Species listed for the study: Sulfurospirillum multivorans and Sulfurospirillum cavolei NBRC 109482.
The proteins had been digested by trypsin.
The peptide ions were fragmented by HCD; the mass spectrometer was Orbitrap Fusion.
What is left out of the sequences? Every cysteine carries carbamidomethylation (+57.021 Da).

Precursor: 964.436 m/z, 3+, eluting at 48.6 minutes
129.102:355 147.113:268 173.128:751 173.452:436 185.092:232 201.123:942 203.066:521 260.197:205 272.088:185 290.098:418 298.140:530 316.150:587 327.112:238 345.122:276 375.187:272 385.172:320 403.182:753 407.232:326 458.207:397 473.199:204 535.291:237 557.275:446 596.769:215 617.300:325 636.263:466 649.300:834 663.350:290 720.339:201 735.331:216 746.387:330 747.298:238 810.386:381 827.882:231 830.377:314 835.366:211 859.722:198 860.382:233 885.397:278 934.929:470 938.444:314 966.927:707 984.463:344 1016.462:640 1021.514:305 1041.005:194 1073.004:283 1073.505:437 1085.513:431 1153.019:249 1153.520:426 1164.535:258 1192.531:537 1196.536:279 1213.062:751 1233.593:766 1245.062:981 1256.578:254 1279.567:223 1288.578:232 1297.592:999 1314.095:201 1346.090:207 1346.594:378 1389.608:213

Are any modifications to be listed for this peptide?
Yes, the peptide carries oxidation on M19 and oxidation on M22.

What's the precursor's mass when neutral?
That works out to 2890.286 Da: (m/z − 1.00728) × 3.

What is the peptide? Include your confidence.
1. LSDSPSCLVYDKNDPDFQM[Oxidation]QQM[Oxidation]LK (prob. 99%)

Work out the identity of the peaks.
[(129.102, "y(1)-H2O"), (147.113, "y(1)"), (173.128, "a(2)"), (185.092, "internal-SP"), (201.123, "b(2)"), (203.066, "internal-SD"), (260.197, "y(2)"), (272.088, "internal-SDS-H2O"), (290.098, "internal-SDS"), (298.140, "b(3)-H2O"), (316.150, "b(3)"), (327.112, "internal-PSC-H2O"), (345.122, "internal-PSC"), (375.187, "a(4)"), (385.172, "b(4)-H2O"), (403.182, "b(4)"), (407.232, "y(3)"), (458.207, "internal-PSCL"), (473.199, "internal-DKND"), (535.291, "y(4)"), (557.275, "internal-PSCLV"), (617.300, "y(10)-CH4SO++"), (649.300, "y(10)++"), (663.350, "y(5)"), (720.339, "internal-PSCLVY"), (746.387, "y(6)-CH4SO"), (747.298, "b(7)"), (810.386, "y(6)"), (827.882, "y(13)++"), (860.382, "b(8)"), (885.397, "y(14)++"), (934.929, "y(15)-CH4SO++"), (938.444, "y(7)"), (966.927, "y(15)++"), (984.463, "y(16)-CH4SO++"), (1016.462, "y(16)++"), (1021.514, "y(8)-CH4SO"), (1041.005, "y(17)-CH4SO++"), (1073.004, "y(17)++"), (1073.505, "y(17)++ isotope"), (1085.513, "y(8)"), (1153.019, "y(18)++"), (1153.520, "y(18)++ isotope"), (1164.535, "y(19)-CH4SO++"), (1196.536, "y(19)++"), (1213.062, "y(20)-CH4SO++"), (1233.593, "y(10)-CH4SO"), (1245.062, "y(20)++"), (1256.578, "y(21)-CH4SO++"), (1288.578, "y(21)++"), (1297.592, "y(10)"), (1314.095, "y(22)-CH4SO++"), (1346.090, "y(22)++"), (1346.594, "y(22)++ isotope"), (1389.608, "y(23)++")]